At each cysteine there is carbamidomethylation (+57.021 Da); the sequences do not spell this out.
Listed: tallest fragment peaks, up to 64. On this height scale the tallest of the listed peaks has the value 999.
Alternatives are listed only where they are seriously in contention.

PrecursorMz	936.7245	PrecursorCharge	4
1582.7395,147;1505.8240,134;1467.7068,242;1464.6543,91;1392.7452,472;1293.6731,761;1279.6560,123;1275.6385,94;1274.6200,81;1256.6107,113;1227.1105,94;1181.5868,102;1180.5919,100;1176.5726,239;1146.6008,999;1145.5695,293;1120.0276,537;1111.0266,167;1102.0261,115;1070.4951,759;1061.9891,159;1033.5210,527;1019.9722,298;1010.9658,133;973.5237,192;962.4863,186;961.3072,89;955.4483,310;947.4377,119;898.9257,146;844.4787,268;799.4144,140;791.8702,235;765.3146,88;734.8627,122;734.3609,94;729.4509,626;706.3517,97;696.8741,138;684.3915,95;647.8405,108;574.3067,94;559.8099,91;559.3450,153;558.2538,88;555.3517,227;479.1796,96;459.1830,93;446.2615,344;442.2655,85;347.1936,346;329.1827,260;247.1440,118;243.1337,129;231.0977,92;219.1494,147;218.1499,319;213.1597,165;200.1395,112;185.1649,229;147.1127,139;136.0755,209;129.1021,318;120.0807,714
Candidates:
1. AKELLEDYALFVLVTEN(+0.98)KVDGHQGNESGDPVEVK (very low, 35%)
2. AKELLEDYALFVLVTENKVDGHQGN(+0.98)ESGDPVEVK (very low, 30%)
3. AKELLEDYALFVLVTENKVDGHQ(+0.98)GNESGDPVEVK (very low, 15%)
4. anything else (very low, 20%)
Neutral mass: 3742.869 Da
What each peak is for the first candidate:
- b10, 1146.6008
- b11, 1293.6731
- y20^2+, 1070.4951
- Imm-F, 120.0807
- y21^2+, 1120.0276
- b9, 1033.5210
- b12, 1392.7452
- y1-H2O, 129.1021
- y18^2+, 955.4483
- y19^2+, 1019.9722
- b15-H2O^2+, 844.4787
- b3, 329.1827
- y22^2+, 1176.5726
- int(VL-CO), 185.1649
- b5, 555.3517
- Imm-Y, 136.0755
- b8, 962.4863
- y21-H2O^2+, 1111.0266
- int(VL), 213.1597
- y20-NH3^2+, 1061.9891
- int(FV-CO), 219.1494
- b7, 799.4144
- y1, 147.1127
- b12^2+, 696.8741
- b13, 1505.8240
- y19-H2O^2+, 1010.9658
- int(EL), 243.1337
- int(FV), 247.1440
- b2, 200.1395
- int(EDYA), 479.1796
- b6, 684.3915
- int(TE), 231.0977
- b4, 442.2655

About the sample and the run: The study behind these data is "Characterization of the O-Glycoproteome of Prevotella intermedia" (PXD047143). The sample was obtained from Prevotella intermedia ATCC 25611 = DSM 20706. Recorded for this sample: strain: ATCC 25611. Enzyme: trypsin. Run on Orbitrap Fusion Lumos.